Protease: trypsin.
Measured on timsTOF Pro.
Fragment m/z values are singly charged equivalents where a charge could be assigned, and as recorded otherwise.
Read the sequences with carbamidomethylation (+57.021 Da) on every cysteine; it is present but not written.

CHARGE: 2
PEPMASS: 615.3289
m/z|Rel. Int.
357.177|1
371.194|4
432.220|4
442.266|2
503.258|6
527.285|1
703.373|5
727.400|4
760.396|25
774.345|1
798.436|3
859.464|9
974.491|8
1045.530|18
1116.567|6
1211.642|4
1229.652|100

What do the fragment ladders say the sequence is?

In neutral form, the 2+ precursor at m/z 615.3289 has a mass of 1228.643 Da.

With water plus a proton (19.018) as the starting point, the y ladder from the C-terminus reads:
y? 432.220: +413.202 = an open gap
y? 503.258: +71.038 = A
y? 703.373: +200.115 = a gap consistent with L/I + S, or T + V
y? 760.396: +57.023 = G
y? 859.464: +99.068 = V
y? 974.491: +115.027 = D
y? 1045.530: +71.039 = A
y? 1116.567: +71.037 = A
From the last y ion to the intact peptide (MH+): 113.08 = L/I

In the b series, reading runs from the N-terminus and begins at a proton (1.007):
b? 371.194: +370.187 = an open gap
b? 527.285: +156.091 = a gap consistent with R, or G + V
b? 727.400: +200.115 = a gap consistent with L/I + S, or T + V
b? 798.436: +71.036 = A
From: last b ion; to: whole peptide (MH+ - H2O); difference: 413.20 = an open gap

Together the steps give LAADVG[200.115]A[413.202], with each open stretch written as its mass. Read L as L or I.

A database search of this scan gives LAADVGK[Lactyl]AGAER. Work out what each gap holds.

K[Lactyl] accounts for the 200.115 gap (calc. 200.116).
GAER accounts for the 413.202 gap (calc. 413.202).
Total: 1228.641 Da calculated, 1228.643 Da from the precursor.

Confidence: very likely, 90%
Marked peaks:
1229.652,parent
760.396,y7
1045.530,y10
859.464,y8
974.491,y9
503.258,y5
1116.567,y11
703.373,y6
727.400,b7
371.194,b4
432.220,y4
798.436,b8
527.285,b6
357.177,int AADV